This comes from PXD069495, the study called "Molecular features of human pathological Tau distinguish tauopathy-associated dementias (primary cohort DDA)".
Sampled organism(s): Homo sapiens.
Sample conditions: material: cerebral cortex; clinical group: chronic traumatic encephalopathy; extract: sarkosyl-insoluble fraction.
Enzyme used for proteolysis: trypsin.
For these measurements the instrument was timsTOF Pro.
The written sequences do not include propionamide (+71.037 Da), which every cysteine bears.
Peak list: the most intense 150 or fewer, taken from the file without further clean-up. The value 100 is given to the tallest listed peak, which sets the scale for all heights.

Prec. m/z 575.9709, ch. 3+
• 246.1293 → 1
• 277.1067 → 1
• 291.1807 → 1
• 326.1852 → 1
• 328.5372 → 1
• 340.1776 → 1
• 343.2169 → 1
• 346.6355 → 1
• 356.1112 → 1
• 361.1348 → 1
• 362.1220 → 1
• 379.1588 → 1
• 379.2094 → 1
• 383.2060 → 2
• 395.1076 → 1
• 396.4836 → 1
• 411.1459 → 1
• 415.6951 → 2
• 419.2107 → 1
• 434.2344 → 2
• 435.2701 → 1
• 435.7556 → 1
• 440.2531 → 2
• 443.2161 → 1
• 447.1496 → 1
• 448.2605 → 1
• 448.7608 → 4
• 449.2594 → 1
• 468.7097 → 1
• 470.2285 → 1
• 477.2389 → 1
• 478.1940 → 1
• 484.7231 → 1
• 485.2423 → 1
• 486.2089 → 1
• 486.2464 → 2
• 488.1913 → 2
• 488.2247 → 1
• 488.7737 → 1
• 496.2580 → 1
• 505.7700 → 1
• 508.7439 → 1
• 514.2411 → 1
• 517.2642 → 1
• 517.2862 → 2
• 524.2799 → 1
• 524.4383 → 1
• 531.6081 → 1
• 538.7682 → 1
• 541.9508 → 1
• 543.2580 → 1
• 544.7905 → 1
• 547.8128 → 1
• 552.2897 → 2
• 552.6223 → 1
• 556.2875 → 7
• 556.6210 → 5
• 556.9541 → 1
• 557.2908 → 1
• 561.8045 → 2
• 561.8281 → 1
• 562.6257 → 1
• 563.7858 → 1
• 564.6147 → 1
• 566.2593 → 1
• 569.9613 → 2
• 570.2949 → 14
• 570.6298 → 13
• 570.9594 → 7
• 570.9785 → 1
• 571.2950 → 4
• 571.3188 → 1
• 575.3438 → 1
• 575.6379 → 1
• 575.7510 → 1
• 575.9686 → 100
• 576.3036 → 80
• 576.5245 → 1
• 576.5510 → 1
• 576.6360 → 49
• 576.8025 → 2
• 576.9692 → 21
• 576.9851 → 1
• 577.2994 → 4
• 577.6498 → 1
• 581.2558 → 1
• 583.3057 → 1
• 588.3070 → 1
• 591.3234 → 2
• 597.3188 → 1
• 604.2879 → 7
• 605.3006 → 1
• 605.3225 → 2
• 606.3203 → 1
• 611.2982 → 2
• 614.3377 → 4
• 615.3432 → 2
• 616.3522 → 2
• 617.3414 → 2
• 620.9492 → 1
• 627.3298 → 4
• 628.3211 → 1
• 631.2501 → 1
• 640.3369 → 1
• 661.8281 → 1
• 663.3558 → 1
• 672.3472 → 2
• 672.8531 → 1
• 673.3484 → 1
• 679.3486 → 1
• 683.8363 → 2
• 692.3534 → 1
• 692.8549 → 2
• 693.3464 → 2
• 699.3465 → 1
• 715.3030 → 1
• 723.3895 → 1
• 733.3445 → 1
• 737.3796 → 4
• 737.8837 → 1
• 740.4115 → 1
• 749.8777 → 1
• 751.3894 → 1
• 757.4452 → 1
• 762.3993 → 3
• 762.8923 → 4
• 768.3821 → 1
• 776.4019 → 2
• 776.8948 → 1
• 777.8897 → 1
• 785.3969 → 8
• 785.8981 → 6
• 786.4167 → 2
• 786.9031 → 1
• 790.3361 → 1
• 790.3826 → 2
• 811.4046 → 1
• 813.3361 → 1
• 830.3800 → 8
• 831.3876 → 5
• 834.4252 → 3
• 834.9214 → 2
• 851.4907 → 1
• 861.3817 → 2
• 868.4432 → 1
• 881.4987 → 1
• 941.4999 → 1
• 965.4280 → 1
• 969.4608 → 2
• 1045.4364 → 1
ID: RPEMLLRPESCPAR
Confidence in the match: very high
Mods: only the fixed ones
Elemental formula: C72H124N24O21S2
Mass error: +5.5 ppm
Explained intensity: 70%
Protein: Agrin (AGRN, O00468)
Species: Homo sapiens
Peak annotations: 575.9686 is p^3 | 576.3036 is p^3+i | 576.6360 is p^3+2i | 576.9692 is p^3+3i | 570.2949 is p-NH3^3 | 570.6298 is p-NH3^3+i | 785.3969 is y13^2 | 830.3800 is y7 | 570.9594 is p-NH3^3+2i | 604.2879 is y5 | 785.8981 is y13^2+i | 831.3876 is y7+i | 571.2950 is p-NH3^3+3i | 627.3298 is b5 | 448.7608 is b7^2 | 415.6951 is y7^2 | 440.2531 is b7-NH3^2 | 561.8045 is b9^2 | 383.2060 is b3 | 969.4608 is y8-NH3 | 672.3472 is y11^2 | 605.3225 is b10^2 | 569.9613 is p-H2O^3 | 683.8363 is b11-NH3^2 | 776.4019 is b13^2 | 486.2464 is a4 | 740.4115 is b6 | 326.1852 is y3-NH3 | 692.3534 is b11^2 | 672.8531 is y11^2+i | 517.2642 is y4 | 673.3484 is y11^2+2i | 663.3558 is y11-H2O^2 | 449.2594 is b7^2+i | 488.7737 is b8-NH3^2 | 723.3895 is b6-NH3 | 514.2411 is b4 | 733.3445 is y6